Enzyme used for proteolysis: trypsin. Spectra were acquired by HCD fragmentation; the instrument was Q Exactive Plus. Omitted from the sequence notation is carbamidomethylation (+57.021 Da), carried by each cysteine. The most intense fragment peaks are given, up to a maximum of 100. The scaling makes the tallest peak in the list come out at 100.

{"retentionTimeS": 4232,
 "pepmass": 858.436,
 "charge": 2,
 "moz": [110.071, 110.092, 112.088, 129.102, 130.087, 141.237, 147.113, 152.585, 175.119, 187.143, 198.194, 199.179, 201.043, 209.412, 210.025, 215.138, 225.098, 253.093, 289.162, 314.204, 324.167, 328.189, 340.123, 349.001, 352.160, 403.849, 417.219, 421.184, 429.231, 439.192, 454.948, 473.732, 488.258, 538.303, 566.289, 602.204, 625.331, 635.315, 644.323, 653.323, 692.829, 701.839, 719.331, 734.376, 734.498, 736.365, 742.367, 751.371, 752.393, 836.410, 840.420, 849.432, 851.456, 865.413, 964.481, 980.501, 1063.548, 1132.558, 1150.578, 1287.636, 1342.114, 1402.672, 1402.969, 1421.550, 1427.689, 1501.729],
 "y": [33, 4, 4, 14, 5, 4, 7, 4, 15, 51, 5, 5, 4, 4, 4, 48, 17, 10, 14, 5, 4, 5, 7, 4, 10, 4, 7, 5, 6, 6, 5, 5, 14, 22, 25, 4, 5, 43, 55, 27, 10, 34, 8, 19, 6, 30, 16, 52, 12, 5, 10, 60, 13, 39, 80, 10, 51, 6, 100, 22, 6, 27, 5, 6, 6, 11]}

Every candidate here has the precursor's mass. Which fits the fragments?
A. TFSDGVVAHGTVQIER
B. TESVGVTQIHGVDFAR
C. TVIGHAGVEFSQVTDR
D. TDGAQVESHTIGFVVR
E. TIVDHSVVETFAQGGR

TIVDHSVVETFAQGGR, labeled E.

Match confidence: secure
Identified fragments: y11 (1150.578); y9 (964.481); p-H2O 2+ (849.432); y12 2+ (644.323); y14 2+ (751.371); y10 (1063.548); a2 (187.143); b2 (215.138); y6 (635.315); y8 (865.413); y13 2+ (701.839); imm. H (110.071); y7 (736.365); b6 (653.323); y13 (1402.672); b5 (566.289); y12 (1287.636); b7-H2O (734.376); internal-HS (225.098); y14-H2O 2+ (742.367); y1 (175.119); y3 (289.162); y5 (488.258); b8 (851.456); b7 (752.393); y14 (1501.729); internal-VDH (352.160); y13-H2O 2+ (692.829); b9 (980.501); internal-DH (253.093); y4 (417.219); internal-DHS (340.123); b4 (429.231); y11-H2O (1132.558); internal-VDHS (439.192); b13 (1427.689); a6 (625.331); y9-H2O 2+ (473.732); b3 (314.204); internal-HSV (324.167); imm. R-NH3 (112.088)